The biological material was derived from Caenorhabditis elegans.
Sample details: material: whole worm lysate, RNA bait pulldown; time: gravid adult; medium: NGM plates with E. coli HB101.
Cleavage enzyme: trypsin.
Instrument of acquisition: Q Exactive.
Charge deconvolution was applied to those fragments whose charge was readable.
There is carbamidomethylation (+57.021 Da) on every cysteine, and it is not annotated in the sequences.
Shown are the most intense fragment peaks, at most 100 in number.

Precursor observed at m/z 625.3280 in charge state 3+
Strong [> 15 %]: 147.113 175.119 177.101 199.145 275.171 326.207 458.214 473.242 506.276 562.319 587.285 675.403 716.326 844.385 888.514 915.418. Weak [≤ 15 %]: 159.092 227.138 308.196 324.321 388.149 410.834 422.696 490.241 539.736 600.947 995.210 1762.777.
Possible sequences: {"(+26)-ISVM(ox)GGEQAANVLSTVQK": 0.90}
Modified residues: an acetaldehyde adduct on the N-terminus and oxidation on M4
Monoisotopic mass: 1872.9615 Da
Protein's organism: Caenorhabditis elegans
Neutral mass: 1872.962 Da
Order taken from the database: I1-S2, N11-V12, S14-V16
Peaks accounted for:
  147.113 y1
  199.145 a2
  227.138 b2
  275.171 y2
  308.196 b3-H2O
  326.207 b3
  473.242 b4
  562.319 y5
  587.285 b6
  675.403 y6
  716.326 b7
  844.385 b8
  888.514 y8
  915.418 b9